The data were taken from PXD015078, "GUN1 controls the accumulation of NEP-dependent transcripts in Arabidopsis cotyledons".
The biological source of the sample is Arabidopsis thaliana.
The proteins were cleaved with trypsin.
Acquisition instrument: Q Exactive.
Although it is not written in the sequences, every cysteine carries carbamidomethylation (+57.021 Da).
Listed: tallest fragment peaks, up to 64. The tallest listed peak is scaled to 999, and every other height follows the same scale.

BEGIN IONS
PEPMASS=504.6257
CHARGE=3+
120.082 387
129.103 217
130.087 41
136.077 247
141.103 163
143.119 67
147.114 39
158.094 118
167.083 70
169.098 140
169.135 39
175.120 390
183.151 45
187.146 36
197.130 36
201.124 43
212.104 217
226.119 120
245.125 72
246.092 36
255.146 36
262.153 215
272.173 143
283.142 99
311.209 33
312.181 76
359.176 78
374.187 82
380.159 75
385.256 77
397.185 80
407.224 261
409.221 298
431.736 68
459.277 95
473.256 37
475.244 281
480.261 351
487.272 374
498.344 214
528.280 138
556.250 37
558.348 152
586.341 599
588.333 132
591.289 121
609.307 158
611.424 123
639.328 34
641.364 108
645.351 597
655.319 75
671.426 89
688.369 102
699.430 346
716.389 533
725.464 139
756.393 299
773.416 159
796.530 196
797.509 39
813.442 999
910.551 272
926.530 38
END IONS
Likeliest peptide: KGGMIVLPAGIYHR (confidence 99%)
Mass error: +7.3 ppm
Bonds covered: 10 of 13
Observed mass: 1510.855 Da
Order not fixed by the main ion series: K1-M4
Peak labels: 175.12 y1 +R | 312.18 y2 +H | 475.24 y3 +Y | 588.33 y4 +I | 645.35 y5 +G | 716.39 y6 +A | 813.44 y7 +P | 407.22 y7++ | 926.53 y8 +L | 374.19 b4 | 487.27 b5 +I | 586.34 b6 +V | 699.43 b7 +L | 158.09 y1-NH3 | 169.10 b2-NH3 | 226.12 b3-NH3 | 459.28 a5 | 558.35 a6 | 246.09 internal GGM | 359.18 internal GGMI | 639.33 internal PAGIYH | 136.08 immonium Y